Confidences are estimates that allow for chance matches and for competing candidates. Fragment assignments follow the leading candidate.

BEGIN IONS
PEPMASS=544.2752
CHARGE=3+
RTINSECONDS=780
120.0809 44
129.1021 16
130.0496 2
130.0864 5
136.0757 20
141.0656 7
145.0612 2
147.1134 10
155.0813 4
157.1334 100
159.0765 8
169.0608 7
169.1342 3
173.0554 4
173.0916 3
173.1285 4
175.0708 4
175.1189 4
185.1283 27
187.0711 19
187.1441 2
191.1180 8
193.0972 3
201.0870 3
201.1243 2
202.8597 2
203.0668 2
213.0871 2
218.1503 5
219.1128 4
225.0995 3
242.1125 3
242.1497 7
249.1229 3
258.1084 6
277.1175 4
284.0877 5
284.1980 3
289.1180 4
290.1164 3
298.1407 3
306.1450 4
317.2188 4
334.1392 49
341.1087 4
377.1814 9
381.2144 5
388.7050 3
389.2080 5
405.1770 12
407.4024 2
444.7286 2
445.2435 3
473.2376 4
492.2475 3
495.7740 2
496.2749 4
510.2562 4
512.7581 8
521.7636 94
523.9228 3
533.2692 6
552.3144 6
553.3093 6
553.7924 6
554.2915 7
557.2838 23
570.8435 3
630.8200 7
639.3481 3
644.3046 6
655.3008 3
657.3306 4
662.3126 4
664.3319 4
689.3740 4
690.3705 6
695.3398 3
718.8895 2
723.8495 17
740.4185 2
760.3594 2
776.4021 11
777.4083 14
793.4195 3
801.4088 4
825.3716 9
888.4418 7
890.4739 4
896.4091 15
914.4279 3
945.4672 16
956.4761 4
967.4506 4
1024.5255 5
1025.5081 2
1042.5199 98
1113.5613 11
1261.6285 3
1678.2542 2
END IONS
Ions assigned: a2+ = 157.13 | y9+ = 1042.52 | y9++ = 521.76 | int. GEF = 334.14 | immonium F = 120.08 | b2+ = 185.13 | y10++ = 557.28 | immonium Y = 136.08 | int. GE = 187.07 | y13++ = 723.85 | y8+ = 945.47 | y1-H2O+ = 129.10 | int. GEFA = 405.18 | y10+ = 1113.56 | y1+ = 147.11 | int. FA-CO = 191.12 | y9-H2O++ = 512.76 | int. GE-CO = 159.08 | y7+ = 888.44 | b3+ = 242.15 | y11++ = 630.82 | int. GE-H2O = 169.06 | int. PGSYK = 533.27 | y3+ = 381.21 | y2+ = 218.15 | y1-NH3+ = 130.09 | y4+ = 510.26 | int. EF = 277.12 | y6+ = 801.41 | y8++ = 473.24 | int. FA = 219.11 | int. PGSYKE = 662.31 | int. PG = 155.08 | y4-H2O+ = 492.25 | int. PGS = 242.11 | int. EF-CO = 249.12 | y12++ = 695.34 | int. GS = 145.06 | y2-NH3+ = 201.12 | y7++ = 444.73
Suggested sequence: ALGEFAPGSYKEYAK 99%
Elemental formula: C76H111N17O23 | Share of listed intensity explained: 72% | Bonds covered: 12 of 14 | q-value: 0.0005

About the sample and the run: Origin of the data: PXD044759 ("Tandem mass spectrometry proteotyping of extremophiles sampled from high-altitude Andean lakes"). Recorded for this sample: organism: unclassified Chromatiaceae bacterium; strain: isolate SS13; material: cells. The protein sample was treated with trypsin for digestion. Run on Q Exactive HF.